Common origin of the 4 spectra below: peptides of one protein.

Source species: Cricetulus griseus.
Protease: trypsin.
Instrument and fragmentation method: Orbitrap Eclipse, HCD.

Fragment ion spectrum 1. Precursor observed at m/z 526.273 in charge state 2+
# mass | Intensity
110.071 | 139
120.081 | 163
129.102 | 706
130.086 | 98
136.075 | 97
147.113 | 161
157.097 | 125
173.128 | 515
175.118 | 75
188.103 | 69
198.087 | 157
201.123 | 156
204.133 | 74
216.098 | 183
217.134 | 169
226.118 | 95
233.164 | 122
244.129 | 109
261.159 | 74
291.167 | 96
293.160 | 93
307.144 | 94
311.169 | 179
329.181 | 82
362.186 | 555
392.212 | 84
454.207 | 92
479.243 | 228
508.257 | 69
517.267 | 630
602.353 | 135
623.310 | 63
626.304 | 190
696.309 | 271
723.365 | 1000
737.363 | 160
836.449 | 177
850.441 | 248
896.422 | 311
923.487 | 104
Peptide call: QSLPFSTSGK 99%
Fragment matches:
imm. F	120.081
y1-H2O+	129.102
y1-NH3+	130.086
y1+	147.113
SL-CO internal	173.128
a2+	188.103
b2-H2O+	198.087
SL internal	201.123
y2+	204.133
b2+	216.098
y3+	291.167
b3-H2O+	311.169
b3+	329.181
y7++	362.186
y4+	392.212
y5+	479.243
precursor-H2O++	517.267
y7+	723.365
y8+	836.449
y9+	923.487
Further peaks fit a co-eluting peptide: GVSINQFC[+57.0215]K (2+), giving b2+ 157.097, b3+ 244.129, y2+ 307.144, y3+ 454.207, y5+ 696.309, y7+ 896.422

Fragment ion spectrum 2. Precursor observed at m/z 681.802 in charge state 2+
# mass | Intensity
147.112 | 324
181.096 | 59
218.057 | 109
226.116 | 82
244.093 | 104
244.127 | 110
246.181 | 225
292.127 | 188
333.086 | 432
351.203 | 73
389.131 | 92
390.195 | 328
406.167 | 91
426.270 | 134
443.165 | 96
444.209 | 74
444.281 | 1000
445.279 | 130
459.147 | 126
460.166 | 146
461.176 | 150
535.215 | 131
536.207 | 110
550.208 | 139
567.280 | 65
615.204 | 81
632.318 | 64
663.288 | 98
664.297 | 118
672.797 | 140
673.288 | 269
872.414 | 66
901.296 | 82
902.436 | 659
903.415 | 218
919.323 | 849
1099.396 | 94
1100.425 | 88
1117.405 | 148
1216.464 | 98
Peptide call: C[+57.0215]GDKPDMDPTVK 99%
Fragment matches:
y1+	147.112
b2+	218.057
DK internal	244.127
y2+	246.181
b3+	333.086
y4-H2O+	426.270
b4-H2O+	443.165
y4+	444.281
b8++	460.166
b4+	461.176
b10-H2O++	550.208
precursor-H2O++	672.797
precursor-NH3++	673.288
y8+	902.436
b8+	919.323

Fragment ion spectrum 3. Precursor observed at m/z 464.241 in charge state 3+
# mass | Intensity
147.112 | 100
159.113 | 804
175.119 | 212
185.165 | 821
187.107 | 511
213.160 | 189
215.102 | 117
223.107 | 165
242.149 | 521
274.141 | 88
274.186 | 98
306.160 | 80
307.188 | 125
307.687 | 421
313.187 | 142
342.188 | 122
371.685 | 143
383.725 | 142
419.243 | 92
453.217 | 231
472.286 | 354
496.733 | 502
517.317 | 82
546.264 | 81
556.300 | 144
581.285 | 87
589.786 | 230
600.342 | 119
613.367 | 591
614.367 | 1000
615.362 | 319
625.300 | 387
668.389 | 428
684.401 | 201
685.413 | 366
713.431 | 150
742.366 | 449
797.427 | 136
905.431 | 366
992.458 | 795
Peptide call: VISVSYGEHLMR 99%
Fragment matches:
y1+	175.119
a2+	185.165
b2+	213.160
SVS internal	274.141
y2+	306.160
y6++	371.685
y3+	419.243
y7++	453.217
y8++	496.733
y9++	546.264
y4+	556.300
y10++	589.786
y6+	742.366
y7+	905.431
y8+	992.458
Further peaks fit a co-eluting peptide: AGLAPLEVR (2+), giving b3+ 242.149, y2+ 274.186, b4+ 313.187, y5+ 613.367, y6+ 684.401

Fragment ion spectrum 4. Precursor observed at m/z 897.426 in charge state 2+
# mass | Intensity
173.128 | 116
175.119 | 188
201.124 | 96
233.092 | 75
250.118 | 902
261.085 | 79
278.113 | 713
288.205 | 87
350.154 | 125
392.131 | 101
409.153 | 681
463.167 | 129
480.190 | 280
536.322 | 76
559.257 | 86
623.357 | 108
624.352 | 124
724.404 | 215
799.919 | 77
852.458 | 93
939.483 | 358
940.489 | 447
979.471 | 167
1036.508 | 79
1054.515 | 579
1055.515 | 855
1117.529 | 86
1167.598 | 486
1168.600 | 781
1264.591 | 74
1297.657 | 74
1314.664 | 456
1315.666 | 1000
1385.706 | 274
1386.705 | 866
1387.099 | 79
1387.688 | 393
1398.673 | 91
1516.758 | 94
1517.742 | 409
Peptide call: NYMAFLDSQTSTFIR 99%
Fragment matches:
y1+	175.119
a2+	250.118
b2-NH3+	261.085
b2+	278.113
y2+	288.205
MAF internal	350.154
b3-NH3+	392.131
b3+	409.153
b4-NH3+	463.167
b4+	480.190
y4+	536.322
y5+	623.357
y6+	724.404
y7+	852.458
y8+	939.483
y9-H2O+	1036.508
y9+	1054.515
y10+	1167.598
y11-NH3+	1297.657
y11+	1314.664
y12+	1385.706
y13+	1516.758

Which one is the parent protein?
Elongator complex protein 1 (Elp1, G3H9F5).

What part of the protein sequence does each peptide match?
QSLPFSTSGK (334-343), CGDKPDMDPTVK (453-464), VISVSYGEHLMR (987-998), NYMAFLDSQTSTFIR (1119-1133).

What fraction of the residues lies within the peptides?
49 of 1331 residues; coverage 4%.